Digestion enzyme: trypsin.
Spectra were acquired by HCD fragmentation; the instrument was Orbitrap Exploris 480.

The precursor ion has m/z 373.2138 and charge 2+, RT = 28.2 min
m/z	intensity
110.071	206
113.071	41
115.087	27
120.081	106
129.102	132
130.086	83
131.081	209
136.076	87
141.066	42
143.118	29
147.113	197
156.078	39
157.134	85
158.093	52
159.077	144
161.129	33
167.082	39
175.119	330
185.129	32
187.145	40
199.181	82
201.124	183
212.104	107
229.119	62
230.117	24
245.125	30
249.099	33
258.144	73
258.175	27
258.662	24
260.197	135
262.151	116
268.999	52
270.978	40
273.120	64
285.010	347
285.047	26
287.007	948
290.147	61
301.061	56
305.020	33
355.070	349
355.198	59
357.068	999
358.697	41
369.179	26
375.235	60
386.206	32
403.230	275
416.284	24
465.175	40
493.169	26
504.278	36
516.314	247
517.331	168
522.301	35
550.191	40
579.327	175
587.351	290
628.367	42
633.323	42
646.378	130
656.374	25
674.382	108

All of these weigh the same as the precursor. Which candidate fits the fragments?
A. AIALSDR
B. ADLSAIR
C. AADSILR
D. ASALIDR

ASALIDR, candidate D. The b and y ion matches total 4 for A, 2 for B, 2 for C and 9 for D.

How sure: very high, 99%
Labelled peaks: 175.119 (y1), 587.351 (y5), 403.230 (y3), 516.314 (y4), 131.081 (a2), 159.077 (b2), 674.382 (y6), 212.104 (b3-H2O), 273.120 (y2-NH3), 290.147 (y2), 158.093 (y1-NH3), 141.066 (b2-H2O), 386.206 (y3-NH3), 656.374 (y6-H2O), 258.662 (y4^2+), 230.117 (b3)